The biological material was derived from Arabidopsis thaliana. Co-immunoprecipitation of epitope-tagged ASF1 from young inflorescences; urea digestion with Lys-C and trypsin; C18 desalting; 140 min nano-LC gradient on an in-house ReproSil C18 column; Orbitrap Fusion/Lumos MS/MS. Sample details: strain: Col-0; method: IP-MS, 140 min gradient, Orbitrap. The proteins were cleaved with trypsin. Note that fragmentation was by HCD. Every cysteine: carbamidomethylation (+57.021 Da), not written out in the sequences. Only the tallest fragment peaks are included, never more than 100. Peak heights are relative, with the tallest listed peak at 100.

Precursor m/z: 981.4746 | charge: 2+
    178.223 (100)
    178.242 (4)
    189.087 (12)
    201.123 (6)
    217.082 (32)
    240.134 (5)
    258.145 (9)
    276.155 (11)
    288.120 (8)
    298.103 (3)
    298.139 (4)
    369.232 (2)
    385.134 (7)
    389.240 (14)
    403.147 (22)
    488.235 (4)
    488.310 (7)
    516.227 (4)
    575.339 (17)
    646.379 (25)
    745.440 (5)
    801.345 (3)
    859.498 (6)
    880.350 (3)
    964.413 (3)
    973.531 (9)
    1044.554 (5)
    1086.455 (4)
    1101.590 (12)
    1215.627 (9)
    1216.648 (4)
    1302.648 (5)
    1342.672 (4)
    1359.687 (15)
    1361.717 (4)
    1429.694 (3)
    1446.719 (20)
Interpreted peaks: 276.155 = y2, 389.240 = y3, 488.310 = y4, 575.339 = y5, 646.379 = y6, 745.440 = y7, 859.498 = y8, 973.531 = y9, 1044.554 = y10, 1101.590 = y11, 1215.627 = y12, 1302.648 = y13, 1359.687 = y14, 1446.719 = y15, 217.082 = b2, 288.120 = b3, 403.147 = b4, 516.227 = b5, 258.145 = y2-H2O, 1342.672 = y14-NH3, 1429.694 = y15-NH3, 385.134 = b4-H2O, 189.087 = a2, 488.235 = a5, 201.123 = internal LS
Proposed peptides:
  SEADLSGSNGANNVASVIEK (50%)
  SEADLSGSNGANNVASVLEK (50%)
Measured neutral mass: 1960.935 Da